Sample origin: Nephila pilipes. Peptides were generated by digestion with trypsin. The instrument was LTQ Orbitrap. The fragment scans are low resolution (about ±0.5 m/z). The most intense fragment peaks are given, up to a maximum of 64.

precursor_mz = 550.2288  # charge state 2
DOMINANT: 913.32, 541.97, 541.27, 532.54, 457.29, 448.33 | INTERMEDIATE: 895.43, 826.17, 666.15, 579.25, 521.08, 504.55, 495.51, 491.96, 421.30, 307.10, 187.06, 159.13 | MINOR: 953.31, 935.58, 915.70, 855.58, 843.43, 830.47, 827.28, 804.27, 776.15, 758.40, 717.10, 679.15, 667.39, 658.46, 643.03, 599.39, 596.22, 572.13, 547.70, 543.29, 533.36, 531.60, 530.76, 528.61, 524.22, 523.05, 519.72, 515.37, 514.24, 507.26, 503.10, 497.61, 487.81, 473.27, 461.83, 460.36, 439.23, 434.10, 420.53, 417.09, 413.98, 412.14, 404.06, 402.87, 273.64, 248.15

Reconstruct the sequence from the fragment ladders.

The uncharged mass of the precursor at m/z 550.2288 (2+) is 1098.443 Da.

y series, read from the C-terminus, starting from water plus a proton (19.018):
y2 307.10: +288.08 = tentatively C(+57.02) + K/Q, order unknown
y3 421.30: +114.20 = N
y5 579.25: +157.95 = tentatively A + S, or G + T, order unknown
y6 666.15: +86.90 = S
y7 826.17: +160.02 = C(+57.02)
y8 913.32: +87.15 = S
The last y ion falls 186.13 short of MH+, which corresponds to tentatively W, or A + D, or E + G, or S + V, order unknown

b series, N-terminal residue first, counted from a proton (1.007):
b ion 187.06: +186.05 = tentatively W, or A + D, or E + G, or S + V, order unknown
b ion 521.08: +334.02 = residues not identified by this step
b ion 679.15: +158.07 = tentatively A + S, or G + T, order unknown
b ion 953.31: +274.16 = tentatively C(+57.02) + N, or H + H, order unknown
Difference between MH+ less water and the last b ion: 128.13 = K/Q

Given the precursor mass, the b ion at 953.31 and the y ion at 307.10 break bonds that are 159.95 apart: C(+57.02)

What the steps support is <186.05>SC(+57.02)S<158.07>NC(+57.02)(K/Q); they leave the rest open.

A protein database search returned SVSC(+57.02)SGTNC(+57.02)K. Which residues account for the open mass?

186.05 Da is SV, whose residues add up to 186.100.
158.07 Da is GT, whose residues add up to 158.069.
Peptide mass: 1098.443 Da (calculated).

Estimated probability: 0.99
Matched peaks: 307.10 [y(2)]; 421.30 [y(3)]; 579.25 [y(5)]; 666.15 [y(6)]; 826.17 [y(7)]; 913.32 [y(8)]; 457.29 [y(8)^2]; 187.06 [b(2)]; 521.08 [b(5)]; 679.15 [b(7)]; 953.31 [b(9)]; 895.43 [y(8)-H2O]; 448.33 [y(8)-H2O^2]; 776.15 [b(8)-NH3]; 159.13 [a(2)]; 541.27 [p-H2O^2]; 827.28 [y(7) 13C]